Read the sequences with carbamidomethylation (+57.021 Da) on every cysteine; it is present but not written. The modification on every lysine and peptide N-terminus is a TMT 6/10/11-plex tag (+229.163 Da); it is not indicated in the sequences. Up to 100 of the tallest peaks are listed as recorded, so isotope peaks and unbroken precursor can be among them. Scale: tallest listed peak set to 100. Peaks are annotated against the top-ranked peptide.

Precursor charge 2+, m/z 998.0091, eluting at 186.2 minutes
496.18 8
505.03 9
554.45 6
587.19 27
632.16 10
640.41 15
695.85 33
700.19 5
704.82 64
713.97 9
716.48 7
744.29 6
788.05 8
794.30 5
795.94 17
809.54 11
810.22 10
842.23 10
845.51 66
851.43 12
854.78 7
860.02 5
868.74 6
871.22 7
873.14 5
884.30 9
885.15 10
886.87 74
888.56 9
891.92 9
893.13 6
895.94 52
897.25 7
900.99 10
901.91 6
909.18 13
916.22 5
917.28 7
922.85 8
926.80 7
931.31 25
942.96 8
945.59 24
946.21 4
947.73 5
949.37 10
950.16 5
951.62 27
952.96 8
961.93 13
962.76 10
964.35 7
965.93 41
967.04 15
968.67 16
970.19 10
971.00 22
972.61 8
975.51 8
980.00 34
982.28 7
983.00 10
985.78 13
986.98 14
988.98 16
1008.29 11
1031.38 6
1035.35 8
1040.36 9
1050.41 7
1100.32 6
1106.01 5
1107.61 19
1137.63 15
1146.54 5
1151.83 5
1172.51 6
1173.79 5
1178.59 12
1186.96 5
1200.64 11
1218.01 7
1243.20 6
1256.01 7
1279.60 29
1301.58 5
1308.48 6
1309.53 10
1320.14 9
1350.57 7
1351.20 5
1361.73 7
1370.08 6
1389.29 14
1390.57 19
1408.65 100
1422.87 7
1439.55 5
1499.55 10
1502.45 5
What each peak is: b10 = 1408.65; b13^2+ = 845.51; b10^2+ = 704.82; b14^2+ = 895.94; b9 = 1279.60; y5 = 587.19; b7 = 1107.61; b10-H2O = 1390.57; precursor-H2O^2+ = 988.98; b9^2+ = 640.41; b8 = 1178.59; b6 = 1008.29; y8 = 888.56; y6 = 716.48; y11 = 1301.58
Match: THPEWQVATEPIATW
Reliability: 0.99
Formula: C90[13C]4H136N21[15N]O26
Calculated mass: 1994.0101 Da
Error: -3.2 ppm
Matched intensity: 33%
Backbone bonds with an ion: 8 of 14
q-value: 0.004

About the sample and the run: Organism of origin: Rattus norvegicus. Recorded for this sample: strain: Han Wistar (RjHan:WI); time: 12 weeks on diet; diet: CDAA and CSAA animals mixed in one TMT plex. The peptides come from proteins digested with trypsin. Recorded with CID fragmentation (instrument: Orbitrap Fusion Lumos). MS2 resolution: low (0.5 m/z tolerance).